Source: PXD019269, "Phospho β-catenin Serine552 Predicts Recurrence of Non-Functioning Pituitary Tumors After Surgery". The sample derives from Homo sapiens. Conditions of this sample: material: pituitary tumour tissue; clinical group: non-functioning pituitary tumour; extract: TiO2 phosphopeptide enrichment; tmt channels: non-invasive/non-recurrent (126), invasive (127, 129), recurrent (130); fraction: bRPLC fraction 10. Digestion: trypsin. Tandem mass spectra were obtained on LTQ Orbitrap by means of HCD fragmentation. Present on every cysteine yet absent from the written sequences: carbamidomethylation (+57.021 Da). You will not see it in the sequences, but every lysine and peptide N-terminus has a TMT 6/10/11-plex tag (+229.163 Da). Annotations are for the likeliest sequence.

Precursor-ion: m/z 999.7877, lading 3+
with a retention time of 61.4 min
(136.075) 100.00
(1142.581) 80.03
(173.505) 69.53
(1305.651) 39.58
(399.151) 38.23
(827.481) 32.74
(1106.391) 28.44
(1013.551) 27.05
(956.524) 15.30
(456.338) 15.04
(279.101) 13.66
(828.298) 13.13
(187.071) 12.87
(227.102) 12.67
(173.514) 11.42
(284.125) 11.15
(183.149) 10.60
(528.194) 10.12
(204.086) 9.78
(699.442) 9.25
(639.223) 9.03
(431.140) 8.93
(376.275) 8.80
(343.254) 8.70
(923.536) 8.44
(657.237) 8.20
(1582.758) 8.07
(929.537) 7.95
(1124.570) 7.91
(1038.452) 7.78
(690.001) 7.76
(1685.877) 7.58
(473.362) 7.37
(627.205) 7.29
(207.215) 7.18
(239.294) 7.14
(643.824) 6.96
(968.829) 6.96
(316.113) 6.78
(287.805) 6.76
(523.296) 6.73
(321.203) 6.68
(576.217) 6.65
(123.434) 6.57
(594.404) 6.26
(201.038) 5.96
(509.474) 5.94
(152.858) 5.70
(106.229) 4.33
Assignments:
ion	m/z
y2 +ME	279.101
y10	1106.391
b1 +L	343.254
b2 +L	456.338
b5 +NQE	827.481
b6 +E	956.524
b7 +G	1013.551
b8 +E	1142.581
b9 +Y	1305.651
b11 +YN	1582.758
b8-H2O	1124.570
EG internal	187.071
PE internal	227.102
PEG internal	284.125
EEG internal	316.113
PEGD internal	399.151
EGDE internal	431.140
PEGDE internal	528.194
PEGDEE internal	657.237
imm. Y	136.075
Leading candidate: LLNQEEGEYYNVPIPEGDEEGNME (confidence 90%)
Mods: only the fixed ones; Elemental formula: C126[13C]4H194N29[15N]O49S; Theoretical neutral mass: 2996.3436 Da; Share of listed intensity explained: 63%; Cleavages seen: 10 of 23; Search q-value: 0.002; Observed mass: 2996.341 Da; Peptide ends: one end was not made by the enzyme